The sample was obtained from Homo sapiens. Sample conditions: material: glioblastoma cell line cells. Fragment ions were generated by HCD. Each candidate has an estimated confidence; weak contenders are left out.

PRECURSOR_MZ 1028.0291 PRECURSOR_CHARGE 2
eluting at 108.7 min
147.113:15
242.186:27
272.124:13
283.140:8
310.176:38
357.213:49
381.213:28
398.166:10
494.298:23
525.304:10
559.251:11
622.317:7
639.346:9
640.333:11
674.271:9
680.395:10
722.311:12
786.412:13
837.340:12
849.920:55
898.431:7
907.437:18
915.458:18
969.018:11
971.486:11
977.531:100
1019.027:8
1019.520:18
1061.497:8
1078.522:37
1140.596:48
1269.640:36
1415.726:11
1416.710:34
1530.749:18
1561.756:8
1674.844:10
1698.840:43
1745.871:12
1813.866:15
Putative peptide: LKDPANFQ(deam)YPAESVLAYK [0.99]
Modifications: deamidation on Q8 | Error: +3.7 ppm | Bond coverage: 13 of 17 | Precursor neutral mass: 2054.044 Da
Peak identities: 147.113 y1, 310.176 y2, 381.213 y3, 494.298 y4, 680.395 y6, 977.531 y9, 1140.596 y10, 1269.640 y11, 1416.710 y12, 1530.749 y13, 1698.840 y15, 849.920 y15 2+, 1813.866 y16, 907.437 y16 2+, 971.486 y17 2+, 242.186 b2, 357.213 b3, 525.304 b5, 639.346 b6, 786.412 b7, 915.458 b8, 1078.522 b9, 1561.756 b14, 1674.844 b15, 1745.871 b16, 622.317 b6-NH3, 898.431 b8-NH3, 1061.497 b9-NH3, 1019.027 parent-H2O 2+, 1019.520 parent-NH3 2+, 283.140 internal-PAN, 398.166 internal-DPAN, 559.251 internal-PANFQ(deam), 722.311 internal-PANFQ(deam)Y